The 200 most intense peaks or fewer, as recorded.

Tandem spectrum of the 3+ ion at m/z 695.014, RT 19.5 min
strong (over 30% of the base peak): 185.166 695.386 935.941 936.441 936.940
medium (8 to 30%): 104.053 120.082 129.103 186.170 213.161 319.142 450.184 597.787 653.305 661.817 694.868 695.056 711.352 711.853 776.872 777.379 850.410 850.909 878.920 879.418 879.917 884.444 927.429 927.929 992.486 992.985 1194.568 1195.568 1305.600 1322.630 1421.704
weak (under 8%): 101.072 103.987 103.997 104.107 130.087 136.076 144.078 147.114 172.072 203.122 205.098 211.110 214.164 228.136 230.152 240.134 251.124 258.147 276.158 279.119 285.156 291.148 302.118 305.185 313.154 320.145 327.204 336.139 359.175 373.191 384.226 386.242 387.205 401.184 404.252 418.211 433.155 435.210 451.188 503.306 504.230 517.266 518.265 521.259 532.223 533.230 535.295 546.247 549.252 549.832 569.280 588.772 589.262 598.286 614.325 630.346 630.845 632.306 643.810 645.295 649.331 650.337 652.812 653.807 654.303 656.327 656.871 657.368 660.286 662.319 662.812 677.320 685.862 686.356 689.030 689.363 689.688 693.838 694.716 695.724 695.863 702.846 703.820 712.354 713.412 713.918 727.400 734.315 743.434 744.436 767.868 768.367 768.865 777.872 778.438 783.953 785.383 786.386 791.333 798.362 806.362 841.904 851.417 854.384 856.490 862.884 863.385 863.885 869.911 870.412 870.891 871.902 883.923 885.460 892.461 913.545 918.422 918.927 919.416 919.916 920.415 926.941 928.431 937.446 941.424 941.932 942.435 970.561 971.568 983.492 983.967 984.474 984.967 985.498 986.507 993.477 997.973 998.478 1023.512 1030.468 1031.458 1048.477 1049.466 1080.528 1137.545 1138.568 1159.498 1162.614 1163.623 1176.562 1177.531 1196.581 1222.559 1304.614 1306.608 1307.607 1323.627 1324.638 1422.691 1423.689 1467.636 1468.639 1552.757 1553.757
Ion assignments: y1 147.11; y2 276.16; y3 404.25; y4 535.30; y5 649.33; y7 892.46; y8 1023.51; y9 1080.53; y10 1137.55; y10(2+) 569.28; y11 1194.57; y11(2+) 597.79; y12 1322.63; y12(2+) 661.82; y13 1421.70; y13(2+) 711.35; y14(2+) 776.87; y15(2+) 850.41; y16(2+) 878.92; y17(2+) 935.94; y18(2+) 992.49; b2 213.16; b3 327.20; b4 384.23; y1-H2O 129.10; y1-NH3 130.09; y2-H2O 258.15; y3-H2O 386.24; y5-NH3 632.31; y11-H2O 1176.56; y11-NH3 1177.53; y12-H2O 1304.61; y12-NH3 1305.60; y12-H2O(2+) 652.81; y12-NH3(2+) 653.31; y13-NH3(2+) 702.85; y14-H2O(2+) 767.87; y14-NH3(2+) 768.37; y16-H2O(2+) 869.91; y16-NH3(2+) 870.41; y17-H2O(2+) 926.94; y17-NH3(2+) 927.43; y18-NH3(2+) 983.97; b10-H2O 985.50; a2 185.17; int NG-CO 144.08; int NG 172.07; int GF 205.10; int IN 228.14; int FM-CO 251.12; int FM 279.12; int ING 285.16; int NGF 319.14; int GFM 336.14; int MVQ 359.18; int GFMV 435.21; int NGFM 450.18; Q immonium 101.07; M immonium 104.05; F immonium 120.08; a2 isotope 186.17; b2 isotope 214.16; int NGF isotope 320.15; int NGFM isotope 451.19; y11(2+) isotope 598.29; y5 isotope 650.34; y12-NH3(2+) isotope 653.81; y12-NH3(2+) 2nd isotope 654.30; y12(2+) isotope 662.32; y13(2+) isotope 711.85; y13(2+) 2nd isotope 712.35; y14-NH3(2+) isotope 768.87; y14(2+) isotope 777.38; y15(2+) isotope 850.91; y15(2+) 2nd isotope 851.42; y16(2+) isotope 879.42; y16(2+) 2nd isotope 879.92; y17-NH3(2+) isotope 927.93; y17-NH3(2+) 2nd isotope 928.43; y17(2+) isotope 936.44; y17(2+) 2nd isotope 936.94; y17(2+) 3rd isotope 937.45; y18-NH3(2+) isotope 984.47; b10-H2O isotope 986.51; y18(2+) isotope 992.99; y11 isotope 1195.57; y11 2nd isotope 1196.58; y12-NH3 isotope 1306.61; y12-NH3 2nd isotope 1307.61; y12 isotope 1323.63; y12 2nd isotope 1324.64
Possible sequences:
1. VINGFMVQGGGMDKNMKEK (confidence 99%)
Intensity explained: 74%
Bond coverage: 17 of 18
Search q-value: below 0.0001
Protein match: Peptidyl-prolyl cis-trans isomerase (C3Y92_08645, A0A4P6I0N0)
Protein positions: 81-99
Order not fixed by the main ion series: D13-K14
Probable second peptide in the scan: RLEQEEVTKGGIIIPDSAK/3 at m/z 695.06, with y3 305.19; y5 517.27; y6 630.35; y7 743.43; b6 785.38; y9 913.55; y10 970.56

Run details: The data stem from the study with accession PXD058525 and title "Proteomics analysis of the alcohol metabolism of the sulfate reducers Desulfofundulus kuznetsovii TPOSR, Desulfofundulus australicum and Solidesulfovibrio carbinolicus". Sample details: material: cells; genotype: wild type; treatment: electron donor: ethanol; dose: 20 mM; medium: sulfate basal medium with cobalt and vitamin B12; time: mid-exponential phase. The proteins had been digested by trypsin. Which instrument and fragmentation? Orbitrap Exploris 480 and HCD.